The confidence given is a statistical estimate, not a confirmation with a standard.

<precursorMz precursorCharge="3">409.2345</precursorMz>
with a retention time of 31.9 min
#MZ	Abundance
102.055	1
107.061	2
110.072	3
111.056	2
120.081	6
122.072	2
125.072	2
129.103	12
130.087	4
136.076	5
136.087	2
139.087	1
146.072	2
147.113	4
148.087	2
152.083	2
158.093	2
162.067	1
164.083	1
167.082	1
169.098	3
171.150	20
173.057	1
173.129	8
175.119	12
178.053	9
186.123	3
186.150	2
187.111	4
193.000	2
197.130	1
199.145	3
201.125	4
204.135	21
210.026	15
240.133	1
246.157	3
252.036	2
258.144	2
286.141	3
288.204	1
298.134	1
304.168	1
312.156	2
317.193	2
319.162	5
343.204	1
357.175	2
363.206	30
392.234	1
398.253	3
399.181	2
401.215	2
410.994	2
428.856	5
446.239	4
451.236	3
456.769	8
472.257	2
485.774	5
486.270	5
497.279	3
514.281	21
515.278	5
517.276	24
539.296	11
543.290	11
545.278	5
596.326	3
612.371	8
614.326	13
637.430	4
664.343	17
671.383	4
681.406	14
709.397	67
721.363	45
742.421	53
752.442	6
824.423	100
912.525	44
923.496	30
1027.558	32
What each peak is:
y(1) +K 147.113
y(2) +G 204.135
y(3) +D 319.162
y(5) +PV 515.278
y(5)²⁺ 258.144
y(6) +R 671.383
y(7) +A 742.421
y(9) +GL 912.525
y(9)²⁺ 456.769
y(10) +D 1027.558
y(10)²⁺ 514.281
b(2) +VV 199.145
y(1)-H2O 129.103
y(1)-NH3 130.087
y(2)-H2O 186.123
y(2)-NH3 187.111
y(5)-H2O 497.279
y(7)-NH3²⁺ 363.206
a(2) 171.150
DGL internal 286.141
PVD internal 312.156
DGLA internal 357.175
GLAR internal 398.253
Top candidate: VVDGLARPVDGK 99%
Formula: C53H92N16O17; Calculated monoisotopic mass: 1224.6826 Da; Mass error: -0.8 ppm; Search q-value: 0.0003; Protein's organism: Chlamydomonas reinhardtii; Neutral mass: 1224.682 Da

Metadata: Sample origin: Chlamydomonas reinhardtii. The proteins were cleaved with trypsin. Instrument for these spectra: Q Exactive HF.